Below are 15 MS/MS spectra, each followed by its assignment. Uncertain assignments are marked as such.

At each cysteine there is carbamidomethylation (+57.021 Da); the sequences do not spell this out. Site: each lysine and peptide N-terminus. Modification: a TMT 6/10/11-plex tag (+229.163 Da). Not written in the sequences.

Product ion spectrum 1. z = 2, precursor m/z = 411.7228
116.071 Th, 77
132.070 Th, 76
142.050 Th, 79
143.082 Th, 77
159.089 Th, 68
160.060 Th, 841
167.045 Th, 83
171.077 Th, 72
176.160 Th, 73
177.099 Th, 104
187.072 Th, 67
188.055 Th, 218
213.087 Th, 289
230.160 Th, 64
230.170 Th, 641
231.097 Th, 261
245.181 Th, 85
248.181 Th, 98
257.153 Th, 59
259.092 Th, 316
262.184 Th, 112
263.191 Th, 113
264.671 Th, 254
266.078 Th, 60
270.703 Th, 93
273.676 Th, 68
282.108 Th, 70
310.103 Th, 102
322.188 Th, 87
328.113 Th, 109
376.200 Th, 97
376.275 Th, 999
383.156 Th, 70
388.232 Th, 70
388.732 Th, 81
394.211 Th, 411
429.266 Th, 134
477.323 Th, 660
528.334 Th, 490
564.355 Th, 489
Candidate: no peptide assigned

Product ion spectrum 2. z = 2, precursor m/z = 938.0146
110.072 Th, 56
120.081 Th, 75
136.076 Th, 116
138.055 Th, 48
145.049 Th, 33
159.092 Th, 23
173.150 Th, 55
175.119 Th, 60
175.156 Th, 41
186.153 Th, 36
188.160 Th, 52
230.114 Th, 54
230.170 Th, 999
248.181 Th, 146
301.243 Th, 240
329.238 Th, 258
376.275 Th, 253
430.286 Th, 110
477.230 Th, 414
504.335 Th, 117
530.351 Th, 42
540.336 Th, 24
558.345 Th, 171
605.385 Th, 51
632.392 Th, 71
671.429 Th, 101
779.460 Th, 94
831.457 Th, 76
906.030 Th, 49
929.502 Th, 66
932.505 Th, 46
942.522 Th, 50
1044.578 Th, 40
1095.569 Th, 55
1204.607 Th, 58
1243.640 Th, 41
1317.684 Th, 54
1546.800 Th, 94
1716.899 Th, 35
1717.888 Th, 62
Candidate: no confident match

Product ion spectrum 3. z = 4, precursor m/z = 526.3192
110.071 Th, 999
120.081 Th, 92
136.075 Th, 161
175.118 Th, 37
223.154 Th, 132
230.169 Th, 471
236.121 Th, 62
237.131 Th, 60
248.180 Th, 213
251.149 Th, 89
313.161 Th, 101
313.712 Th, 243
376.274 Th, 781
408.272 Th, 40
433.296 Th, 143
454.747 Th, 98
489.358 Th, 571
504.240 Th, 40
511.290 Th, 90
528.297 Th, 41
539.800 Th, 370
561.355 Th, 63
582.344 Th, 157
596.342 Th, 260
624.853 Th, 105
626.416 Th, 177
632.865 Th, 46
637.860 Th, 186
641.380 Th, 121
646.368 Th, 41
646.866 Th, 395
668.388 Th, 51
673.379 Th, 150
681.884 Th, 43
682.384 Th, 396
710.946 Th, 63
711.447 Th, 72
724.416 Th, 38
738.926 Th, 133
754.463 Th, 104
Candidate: FEGDINKTLHIK, probability 40%
Assignments:
- y1, 376.274
- y2, 489.358
- y3, 626.416
- y3++, 313.712
- b8++, 682.384
- b9++, 738.926
- b8-H2O++, 673.379
- internal-LH-CO, 223.154
- internal-LH, 251.149
- imm(H), 110.071
- imm(F), 120.081
- whole tag, 230.169

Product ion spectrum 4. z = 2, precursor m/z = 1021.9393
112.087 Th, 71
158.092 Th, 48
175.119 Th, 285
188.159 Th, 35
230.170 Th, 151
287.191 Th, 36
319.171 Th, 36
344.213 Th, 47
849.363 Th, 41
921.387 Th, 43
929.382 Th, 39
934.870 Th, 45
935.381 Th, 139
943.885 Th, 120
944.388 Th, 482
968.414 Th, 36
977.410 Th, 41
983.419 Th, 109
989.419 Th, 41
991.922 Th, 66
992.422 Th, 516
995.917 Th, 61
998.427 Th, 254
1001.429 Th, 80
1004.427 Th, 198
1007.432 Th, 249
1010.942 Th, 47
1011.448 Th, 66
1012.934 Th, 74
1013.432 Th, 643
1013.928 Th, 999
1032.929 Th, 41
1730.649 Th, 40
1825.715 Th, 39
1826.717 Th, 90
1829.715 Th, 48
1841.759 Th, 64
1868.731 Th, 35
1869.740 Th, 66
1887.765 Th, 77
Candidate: no confident match

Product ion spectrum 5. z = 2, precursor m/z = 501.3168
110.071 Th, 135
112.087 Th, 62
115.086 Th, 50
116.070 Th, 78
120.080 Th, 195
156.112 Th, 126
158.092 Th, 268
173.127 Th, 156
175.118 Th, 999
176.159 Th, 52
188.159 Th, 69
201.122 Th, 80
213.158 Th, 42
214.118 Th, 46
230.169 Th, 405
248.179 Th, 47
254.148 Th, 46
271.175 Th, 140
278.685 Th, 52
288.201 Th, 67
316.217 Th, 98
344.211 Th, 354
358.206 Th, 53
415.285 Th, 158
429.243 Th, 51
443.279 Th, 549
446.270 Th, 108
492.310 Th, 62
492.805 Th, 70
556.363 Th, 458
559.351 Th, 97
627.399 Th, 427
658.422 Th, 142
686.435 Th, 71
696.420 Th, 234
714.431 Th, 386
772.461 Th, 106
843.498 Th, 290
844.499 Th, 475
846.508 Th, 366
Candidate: NVLASIR, probability 95%
Assignments:
- y1, 175.118
- y2, 288.201
- y4, 446.270
- y5, 559.351
- y6, 658.422
- b1, 344.211
- b2, 443.279
- b3, 556.363
- b4, 627.399
- b5, 714.431
- y1-NH3, 158.092
- y2-NH3, 271.175
- y3-NH3, 358.206
- y4-NH3, 429.243
- b5-H2O, 696.420
- a1, 316.217
- a2, 415.285
- a5, 686.435
- prec-H2O++, 492.310
- prec-NH3++, 492.805
- internal-SI-CO, 173.127
- internal-SI, 201.122
- internal-VL, 213.158
- imm(R-NH3), 112.087
- whole tag, 230.169

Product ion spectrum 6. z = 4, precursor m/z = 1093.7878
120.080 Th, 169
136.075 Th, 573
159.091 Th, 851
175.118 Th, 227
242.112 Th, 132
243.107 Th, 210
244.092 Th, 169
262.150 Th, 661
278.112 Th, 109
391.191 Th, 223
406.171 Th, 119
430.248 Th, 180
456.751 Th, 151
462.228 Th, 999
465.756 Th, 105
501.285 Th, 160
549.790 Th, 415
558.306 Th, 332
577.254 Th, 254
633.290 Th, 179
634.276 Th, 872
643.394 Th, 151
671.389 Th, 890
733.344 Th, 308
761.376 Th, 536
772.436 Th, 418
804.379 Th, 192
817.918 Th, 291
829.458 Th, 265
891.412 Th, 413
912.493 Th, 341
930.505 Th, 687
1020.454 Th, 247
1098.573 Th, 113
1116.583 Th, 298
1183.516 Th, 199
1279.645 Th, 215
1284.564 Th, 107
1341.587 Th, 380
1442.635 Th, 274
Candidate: no reliable match

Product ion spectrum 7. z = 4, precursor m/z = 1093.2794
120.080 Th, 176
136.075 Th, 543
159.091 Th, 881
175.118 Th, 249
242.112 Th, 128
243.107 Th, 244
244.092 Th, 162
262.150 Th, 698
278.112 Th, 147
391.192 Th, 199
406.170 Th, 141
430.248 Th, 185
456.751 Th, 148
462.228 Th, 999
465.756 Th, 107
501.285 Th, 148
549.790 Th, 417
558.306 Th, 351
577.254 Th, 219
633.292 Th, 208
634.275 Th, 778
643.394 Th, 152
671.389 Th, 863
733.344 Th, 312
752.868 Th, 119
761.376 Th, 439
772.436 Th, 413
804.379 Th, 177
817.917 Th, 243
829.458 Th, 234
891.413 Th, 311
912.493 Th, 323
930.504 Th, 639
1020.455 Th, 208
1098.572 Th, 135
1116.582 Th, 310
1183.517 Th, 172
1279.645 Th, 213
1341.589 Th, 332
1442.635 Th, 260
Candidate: unknown

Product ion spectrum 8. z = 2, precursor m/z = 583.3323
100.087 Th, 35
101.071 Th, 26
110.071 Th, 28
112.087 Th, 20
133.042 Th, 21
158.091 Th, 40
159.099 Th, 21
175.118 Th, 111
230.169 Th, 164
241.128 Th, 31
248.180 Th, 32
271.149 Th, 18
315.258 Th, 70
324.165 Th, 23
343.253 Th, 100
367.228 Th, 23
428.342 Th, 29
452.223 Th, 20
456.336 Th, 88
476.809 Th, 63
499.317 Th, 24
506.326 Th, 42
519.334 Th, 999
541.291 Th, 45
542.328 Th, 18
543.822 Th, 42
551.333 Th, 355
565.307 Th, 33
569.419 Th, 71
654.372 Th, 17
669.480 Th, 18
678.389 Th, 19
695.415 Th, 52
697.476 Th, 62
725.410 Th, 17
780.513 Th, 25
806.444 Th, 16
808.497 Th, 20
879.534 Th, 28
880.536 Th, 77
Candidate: IILQM[Oxidation]M[Oxidation]R, probability 75%
Assignments:
- y1, 175.118
- b1, 343.253
- b2, 456.336
- b3, 569.419
- b4, 697.476
- y1-NH3, 158.091
- b5-CH4SO, 780.513
- a1, 315.258
- a2, 428.342
- a4, 669.480
- prec-CH4SO++, 551.333
- imm(Q), 101.071
- imm(R-NH3), 112.087
- whole tag, 230.169

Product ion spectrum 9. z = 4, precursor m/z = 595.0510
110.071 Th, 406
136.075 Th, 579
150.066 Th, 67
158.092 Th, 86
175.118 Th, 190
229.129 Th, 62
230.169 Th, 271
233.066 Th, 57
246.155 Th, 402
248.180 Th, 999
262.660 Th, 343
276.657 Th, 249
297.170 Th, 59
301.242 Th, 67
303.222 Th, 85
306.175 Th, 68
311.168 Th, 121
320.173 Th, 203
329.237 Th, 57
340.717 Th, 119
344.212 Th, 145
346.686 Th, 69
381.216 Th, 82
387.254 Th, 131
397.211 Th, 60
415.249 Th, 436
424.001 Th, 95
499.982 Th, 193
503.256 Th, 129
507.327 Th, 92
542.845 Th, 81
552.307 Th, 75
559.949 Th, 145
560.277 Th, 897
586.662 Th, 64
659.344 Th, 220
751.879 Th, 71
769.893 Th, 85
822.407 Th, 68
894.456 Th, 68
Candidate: no peptide assigned

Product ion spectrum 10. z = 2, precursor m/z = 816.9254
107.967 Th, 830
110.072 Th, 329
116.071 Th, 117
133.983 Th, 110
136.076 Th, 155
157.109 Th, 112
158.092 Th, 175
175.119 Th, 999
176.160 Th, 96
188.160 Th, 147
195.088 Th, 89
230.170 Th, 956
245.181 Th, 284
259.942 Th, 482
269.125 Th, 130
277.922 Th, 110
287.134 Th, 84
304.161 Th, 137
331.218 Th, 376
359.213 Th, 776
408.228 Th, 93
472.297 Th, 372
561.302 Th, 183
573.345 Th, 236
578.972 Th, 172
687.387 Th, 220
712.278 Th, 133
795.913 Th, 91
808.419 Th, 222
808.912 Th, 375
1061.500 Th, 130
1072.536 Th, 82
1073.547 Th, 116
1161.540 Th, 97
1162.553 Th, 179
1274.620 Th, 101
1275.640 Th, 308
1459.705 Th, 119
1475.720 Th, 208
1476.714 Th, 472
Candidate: ELTNQQEASVER, probability 85%
Assignments:
- y1, 175.119
- y2, 304.161
- y5, 561.302
- y10, 1161.540
- b1, 359.213
- b2, 472.297
- b3, 573.345
- b4, 687.387
- y1-H2O, 157.109
- y1-NH3, 158.092
- y2-NH3, 287.134
- a1, 331.218
- whole tag, 230.170

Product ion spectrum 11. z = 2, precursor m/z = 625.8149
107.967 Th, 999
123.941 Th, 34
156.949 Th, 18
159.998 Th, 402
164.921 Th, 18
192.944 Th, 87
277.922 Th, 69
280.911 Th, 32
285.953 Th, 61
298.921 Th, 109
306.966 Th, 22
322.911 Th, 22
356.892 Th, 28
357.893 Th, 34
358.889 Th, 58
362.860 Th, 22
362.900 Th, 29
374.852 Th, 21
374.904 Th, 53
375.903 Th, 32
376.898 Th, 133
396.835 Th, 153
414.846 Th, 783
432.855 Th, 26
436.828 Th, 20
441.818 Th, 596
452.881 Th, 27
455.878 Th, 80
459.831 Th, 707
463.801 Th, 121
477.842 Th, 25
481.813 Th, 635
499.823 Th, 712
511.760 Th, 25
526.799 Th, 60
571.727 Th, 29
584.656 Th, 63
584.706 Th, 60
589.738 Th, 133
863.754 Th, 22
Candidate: no reliable match

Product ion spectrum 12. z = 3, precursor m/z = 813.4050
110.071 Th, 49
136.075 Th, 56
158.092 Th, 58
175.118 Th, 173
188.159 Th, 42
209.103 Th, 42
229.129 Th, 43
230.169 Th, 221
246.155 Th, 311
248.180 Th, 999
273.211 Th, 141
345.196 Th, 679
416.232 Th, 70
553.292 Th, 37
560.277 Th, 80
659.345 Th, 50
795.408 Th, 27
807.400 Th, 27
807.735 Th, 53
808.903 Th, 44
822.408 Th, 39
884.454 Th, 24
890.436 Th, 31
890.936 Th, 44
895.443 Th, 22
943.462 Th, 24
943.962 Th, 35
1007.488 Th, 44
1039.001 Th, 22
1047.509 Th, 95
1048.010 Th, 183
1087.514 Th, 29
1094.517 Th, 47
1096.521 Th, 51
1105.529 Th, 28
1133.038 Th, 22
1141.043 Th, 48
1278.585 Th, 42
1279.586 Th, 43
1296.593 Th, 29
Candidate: none found

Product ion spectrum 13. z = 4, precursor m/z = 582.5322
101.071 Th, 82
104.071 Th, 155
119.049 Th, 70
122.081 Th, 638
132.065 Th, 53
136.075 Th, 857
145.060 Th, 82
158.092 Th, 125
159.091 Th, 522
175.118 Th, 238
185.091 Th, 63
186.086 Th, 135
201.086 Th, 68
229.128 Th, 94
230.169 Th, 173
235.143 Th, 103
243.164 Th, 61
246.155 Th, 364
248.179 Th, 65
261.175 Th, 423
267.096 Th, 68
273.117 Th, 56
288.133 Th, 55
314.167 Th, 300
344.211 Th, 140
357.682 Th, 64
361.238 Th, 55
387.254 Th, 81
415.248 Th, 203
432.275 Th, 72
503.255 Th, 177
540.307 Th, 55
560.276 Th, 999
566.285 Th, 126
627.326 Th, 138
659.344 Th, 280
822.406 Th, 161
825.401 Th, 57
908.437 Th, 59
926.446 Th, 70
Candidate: unassigned

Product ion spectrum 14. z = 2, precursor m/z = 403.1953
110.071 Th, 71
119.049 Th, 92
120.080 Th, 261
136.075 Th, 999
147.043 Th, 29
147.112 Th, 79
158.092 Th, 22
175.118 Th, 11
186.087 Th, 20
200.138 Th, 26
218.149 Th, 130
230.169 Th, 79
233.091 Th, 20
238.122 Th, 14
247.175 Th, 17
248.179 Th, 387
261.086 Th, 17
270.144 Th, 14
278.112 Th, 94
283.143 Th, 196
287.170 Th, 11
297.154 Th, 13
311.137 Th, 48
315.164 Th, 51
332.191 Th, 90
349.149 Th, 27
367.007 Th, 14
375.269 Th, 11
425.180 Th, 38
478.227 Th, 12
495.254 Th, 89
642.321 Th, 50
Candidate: not identified

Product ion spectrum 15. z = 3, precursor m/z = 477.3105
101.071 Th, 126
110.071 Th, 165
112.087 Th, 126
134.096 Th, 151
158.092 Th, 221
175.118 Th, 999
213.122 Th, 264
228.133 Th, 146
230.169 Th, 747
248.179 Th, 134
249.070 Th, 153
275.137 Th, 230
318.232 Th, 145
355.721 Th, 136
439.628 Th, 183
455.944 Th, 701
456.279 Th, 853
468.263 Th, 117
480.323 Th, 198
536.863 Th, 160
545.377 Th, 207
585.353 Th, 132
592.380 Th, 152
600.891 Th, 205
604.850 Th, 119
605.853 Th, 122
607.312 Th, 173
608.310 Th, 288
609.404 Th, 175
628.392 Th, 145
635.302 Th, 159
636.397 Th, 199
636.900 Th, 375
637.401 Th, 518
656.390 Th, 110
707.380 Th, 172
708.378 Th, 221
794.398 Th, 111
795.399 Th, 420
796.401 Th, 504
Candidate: unidentified

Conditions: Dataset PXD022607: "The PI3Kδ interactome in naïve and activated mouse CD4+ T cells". The sample was taken from Mus musculus. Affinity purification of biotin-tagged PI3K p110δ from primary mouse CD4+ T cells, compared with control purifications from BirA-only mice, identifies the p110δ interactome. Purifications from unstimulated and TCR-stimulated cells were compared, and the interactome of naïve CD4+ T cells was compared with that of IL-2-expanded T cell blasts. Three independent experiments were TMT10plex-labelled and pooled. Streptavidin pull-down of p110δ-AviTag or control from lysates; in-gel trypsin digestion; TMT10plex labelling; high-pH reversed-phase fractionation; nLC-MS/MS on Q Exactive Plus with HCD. Sample details: material: CD4+ T cell blasts; extract: streptavidin affinity purification; mixed: p110δ-AviTag vs control pull-down, unstimulated vs TCR-stimulated. Protease: trypsin. Tandem mass spectra were obtained on Q Exactive Plus by means of HCD fragmentation.